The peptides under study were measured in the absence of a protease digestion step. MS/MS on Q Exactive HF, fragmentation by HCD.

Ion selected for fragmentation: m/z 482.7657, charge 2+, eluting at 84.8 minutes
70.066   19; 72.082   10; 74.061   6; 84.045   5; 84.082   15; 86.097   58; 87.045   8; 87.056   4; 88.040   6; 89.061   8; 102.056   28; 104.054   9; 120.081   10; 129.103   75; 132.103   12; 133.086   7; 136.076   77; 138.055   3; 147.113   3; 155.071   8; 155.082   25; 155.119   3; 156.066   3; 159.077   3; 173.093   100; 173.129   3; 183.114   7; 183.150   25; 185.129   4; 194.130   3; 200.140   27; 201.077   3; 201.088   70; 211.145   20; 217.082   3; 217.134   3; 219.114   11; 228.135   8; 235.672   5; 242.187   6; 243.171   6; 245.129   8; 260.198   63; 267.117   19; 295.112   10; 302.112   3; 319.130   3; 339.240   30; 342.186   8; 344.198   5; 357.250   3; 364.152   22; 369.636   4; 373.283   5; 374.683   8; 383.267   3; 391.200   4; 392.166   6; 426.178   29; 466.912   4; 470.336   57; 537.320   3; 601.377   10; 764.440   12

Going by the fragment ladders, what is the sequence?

Precursor: m/z 482.7657; charge: 2+; neutral mass: 963.517 Da.

From a start of water plus a proton (19.018), the y ions read from the C-terminal end:
y1 132.103: +113.085 = L/I
y2 260.198: +128.095 = K
y3 373.283: +113.085 = L/I
y4 470.336: +97.053 = P
y5 601.377: +131.041 = M
y6 764.440: +163.063 = Y
Gap from the last y ion to MH+: 200.08 = perhaps A + E (order unknown)

b fragments, read from the N-terminus, starting with one proton (1.007):
b2 201.088: +200.081 = perhaps A + E, or C + P (order unknown)
b3 364.152: +163.064 = Y

These singly charged ions give only part of the sequence: [gap 200.081]YMPLKL. Any L could be I.

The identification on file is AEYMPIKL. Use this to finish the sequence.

200.081 Da is AE, whose residues add up to 200.080.
The whole peptide comes to 963.510 Da, against 963.517 measured.

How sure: firm
Peak identities: 70.066 (imm(P)); 84.045 (imm(E-H2O)); 84.082 (imm(K-NH3)); 86.097 (imm(L/I)); 102.056 (imm(E)); 104.054 (imm(M)); 132.103 (y1); 136.076 (imm(Y)); 173.093 (a2); 183.150 (internal PI-CO); 201.088 (b2); 211.145 (internal PI); 235.672 (y4++); 242.187 (y2-H2O); 243.171 (y2-NH3); 260.198 (y2); 267.117 (internal YM-CO); 295.112 (internal YM); 339.240 (internal PIK); 342.186 (internal MPI); 364.152 (b3); 373.283 (y3); 392.166 (internal YMP); 470.336 (y4); 601.377 (y5); 764.440 (y6)